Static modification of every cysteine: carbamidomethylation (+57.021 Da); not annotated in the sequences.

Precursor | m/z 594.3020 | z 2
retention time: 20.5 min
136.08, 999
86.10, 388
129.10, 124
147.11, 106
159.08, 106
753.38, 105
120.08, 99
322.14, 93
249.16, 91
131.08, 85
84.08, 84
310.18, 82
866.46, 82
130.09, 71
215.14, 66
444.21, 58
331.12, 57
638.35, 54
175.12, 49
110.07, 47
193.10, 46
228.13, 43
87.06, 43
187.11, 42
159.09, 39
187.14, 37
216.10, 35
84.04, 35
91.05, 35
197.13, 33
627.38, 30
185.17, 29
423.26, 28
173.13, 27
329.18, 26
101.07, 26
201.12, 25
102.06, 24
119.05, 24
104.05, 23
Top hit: TGYLDTNLYK (99%)
Share of listed intensity explained: 76%
Bonds covered: 7 of 9
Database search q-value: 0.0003
Neutral mass: 1186.589 Da
Peak identities: 136.08 -> immonium Y; 86.10 -> immonium L/I; 129.10 -> y1-H2O; 147.11 -> y1; 159.08 -> b2; 753.38 -> y6; 322.14 -> b3; 131.08 -> a2; 84.08 -> immonium K-NH3; 310.18 -> y2; 866.46 -> y7; 130.09 -> y1-NH3; 444.21 -> LDTN internal; 331.12 -> DTN internal; 638.35 -> y5; 228.13 -> NL internal; 87.06 -> immonium N; 216.10 -> TN internal; 423.26 -> y3; 329.18 -> TNL internal

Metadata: The proteins were cleaved with trypsin. Run on Q Exactive, fragmented with HCD.